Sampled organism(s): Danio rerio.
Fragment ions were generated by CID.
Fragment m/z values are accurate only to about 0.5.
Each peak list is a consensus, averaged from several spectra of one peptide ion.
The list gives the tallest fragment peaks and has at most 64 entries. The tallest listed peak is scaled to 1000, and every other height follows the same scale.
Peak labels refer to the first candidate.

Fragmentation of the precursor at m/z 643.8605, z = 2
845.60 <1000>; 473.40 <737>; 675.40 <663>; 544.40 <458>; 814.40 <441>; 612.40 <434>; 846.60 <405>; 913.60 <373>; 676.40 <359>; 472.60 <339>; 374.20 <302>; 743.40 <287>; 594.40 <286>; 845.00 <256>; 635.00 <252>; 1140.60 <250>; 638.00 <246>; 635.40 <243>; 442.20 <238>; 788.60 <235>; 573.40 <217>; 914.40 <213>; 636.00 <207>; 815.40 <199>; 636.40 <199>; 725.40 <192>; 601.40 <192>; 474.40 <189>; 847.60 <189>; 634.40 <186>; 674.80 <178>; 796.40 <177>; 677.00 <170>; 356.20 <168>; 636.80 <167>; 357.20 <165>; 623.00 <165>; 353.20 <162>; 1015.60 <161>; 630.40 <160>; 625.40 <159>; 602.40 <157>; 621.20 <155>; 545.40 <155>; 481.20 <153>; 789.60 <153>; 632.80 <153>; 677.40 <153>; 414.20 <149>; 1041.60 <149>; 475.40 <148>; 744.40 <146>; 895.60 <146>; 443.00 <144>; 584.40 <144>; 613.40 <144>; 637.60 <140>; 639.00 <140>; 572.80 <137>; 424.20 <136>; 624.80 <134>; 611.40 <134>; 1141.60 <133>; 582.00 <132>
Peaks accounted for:
y3: 374.20
y4: 473.40
y5: 544.40
y6: 675.40
y7: 788.60
y8: 845.60
y10: 1015.60
y11(2+): 572.80
b5: 442.20
b7: 612.40
b8: 743.40
b9: 814.40
b10: 913.60
b11: 1041.60
b12: 1140.60
y3-H2O: 356.20
b5-H2O: 424.20
b6-H2O: 481.20
b7-H2O: 594.40
b8-H2O: 725.40
b9-H2O: 796.40
a5: 414.20
precursor-H2O(2+): 635.00
y4 iso1: 474.40
y5 iso1: 545.40
b7 iso1: 613.40
y6 iso1: 676.40
b8 iso1: 744.40
y7 iso1: 789.60
b9 iso1: 815.40
y8 iso1: 846.60
b10 iso1: 914.40
b12 iso1: 1141.60
Plausible peptides: {"AAEGLGIMAVQVK": "confident"}
PTMs: none
Formula: C56H99N15O17S
Theoretical neutral mass: 1285.7064 Da
Explained intensity: 63%
Cleavages seen: 10 of 12
Stretches of unproven order: G4-L5